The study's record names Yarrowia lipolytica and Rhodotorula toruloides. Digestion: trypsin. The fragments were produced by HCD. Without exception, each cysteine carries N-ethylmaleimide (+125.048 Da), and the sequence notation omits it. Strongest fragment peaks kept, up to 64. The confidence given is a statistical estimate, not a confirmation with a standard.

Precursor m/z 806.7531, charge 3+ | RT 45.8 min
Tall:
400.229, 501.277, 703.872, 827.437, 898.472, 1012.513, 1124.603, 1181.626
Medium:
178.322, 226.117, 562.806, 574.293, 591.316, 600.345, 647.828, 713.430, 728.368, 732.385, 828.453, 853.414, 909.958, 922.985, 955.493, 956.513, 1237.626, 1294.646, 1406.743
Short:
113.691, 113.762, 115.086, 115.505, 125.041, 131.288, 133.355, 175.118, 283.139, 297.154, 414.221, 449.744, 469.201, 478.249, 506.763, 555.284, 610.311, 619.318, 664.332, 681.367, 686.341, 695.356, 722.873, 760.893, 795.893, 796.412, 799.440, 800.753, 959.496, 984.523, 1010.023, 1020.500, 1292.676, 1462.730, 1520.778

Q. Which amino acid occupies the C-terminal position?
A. R = arginine.

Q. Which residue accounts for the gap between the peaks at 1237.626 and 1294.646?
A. Taking the difference yields 57.020, in agreement with glycine (G), residue mass 57.021.

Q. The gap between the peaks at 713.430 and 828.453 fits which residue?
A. The observed gap, 115.023, agrees with the residue mass of aspartate (D), 115.027.

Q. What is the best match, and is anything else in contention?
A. {"RGSVSSPGVAGGPQGPAQDLVTPQR": "99%"}

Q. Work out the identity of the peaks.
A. y1 at 175.118, internal-PQ at 226.117, internal-GPQ at 283.139, internal-PAQ at 297.154, b4 at 400.229, b9++ at 414.221, b10++ at 449.744, b11++ at 478.249, y4 at 501.277, b12++ at 506.763, b13++ at 555.284, y10++ at 562.806, b6 at 574.293, y11++ at 591.316, y5 at 600.345, b14-H2O++ at 610.311, b14++ at 619.318, b15++ at 647.828, y13-NH3++ at 695.356, y13++ at 703.872, y6 at 713.430, b17-H2O++ at 722.873, b8 at 728.368, y14++ at 732.385, y15++ at 760.893, y16++ at 796.412, a9 at 799.440, prec-H2O+++ at 800.753, b9 at 827.437, y7 at 828.453, b19++ at 853.414, b10 at 898.472, b20++ at 909.958, y19++ at 922.985, b11 at 955.493, y8 at 956.513, b21++ at 959.496, a12 at 984.523, b22++ at 1010.023, b12 at 1012.513, y10 at 1124.603, y11 at 1181.626, b14 at 1237.626, b15 at 1294.646, y13 at 1406.743, b17 at 1462.730, y15 at 1520.778

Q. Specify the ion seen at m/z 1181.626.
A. The signal at m/z 1181.626 corresponds to y11, namely the last 11 residues (GPAQDLVTPQR), charge 1+.

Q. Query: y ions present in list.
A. y1, y4, y5, y6, y7, y8, y10, y11, y13, y14, y15, y16 and y19.